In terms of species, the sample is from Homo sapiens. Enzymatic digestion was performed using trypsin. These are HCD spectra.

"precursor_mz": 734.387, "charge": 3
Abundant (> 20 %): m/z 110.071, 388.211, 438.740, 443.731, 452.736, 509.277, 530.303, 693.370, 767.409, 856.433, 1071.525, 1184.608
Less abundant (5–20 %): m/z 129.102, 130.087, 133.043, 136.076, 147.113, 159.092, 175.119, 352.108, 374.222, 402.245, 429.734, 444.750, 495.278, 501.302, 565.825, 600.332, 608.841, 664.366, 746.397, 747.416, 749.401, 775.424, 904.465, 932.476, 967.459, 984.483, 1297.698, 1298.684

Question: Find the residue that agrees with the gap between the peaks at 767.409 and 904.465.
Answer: Here the gap is 137.056, a match for histidine (H) with its residue mass of 137.059.

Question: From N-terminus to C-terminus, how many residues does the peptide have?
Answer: Residue count: 20.

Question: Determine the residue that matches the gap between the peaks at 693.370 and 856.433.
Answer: Observed difference: 163.063. Matching residue: tyrosine (Y). Residue mass: 163.063.

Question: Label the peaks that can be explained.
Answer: 110.071 (imm. H), 1071.525 (y10), 452.736 (b8²⁺), 767.409 (b7), 693.370 (y7), 1184.608 (y11), 509.277 (b9²⁺), 443.731 (b8-H2O²⁺), 856.433 (y8), 530.303 (y6), 984.483 (y9), 904.465 (b8), 175.119 (y1), 749.401 (b7-H2O), 600.332 (b11-H2O²⁺), 136.076 (imm. Y), 565.825 (b10²⁺), 402.245 (y4), 967.459 (y9-NH3), 664.366 (b12-H2O²⁺), 1297.698 (y12)

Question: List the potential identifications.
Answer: EPRPSLSHLLSQYYGAGVAR, 0.99

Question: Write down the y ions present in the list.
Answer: y1, y4, y6, y7, y8, y9, y10, y11 and y12.

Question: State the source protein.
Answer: N-acetylmuramoyl-L-alanine amidase (PGLYRP2, Q96PD5), residues 291 to 310.

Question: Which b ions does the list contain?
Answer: b7, b8, b9 and b10.

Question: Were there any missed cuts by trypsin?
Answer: No, none.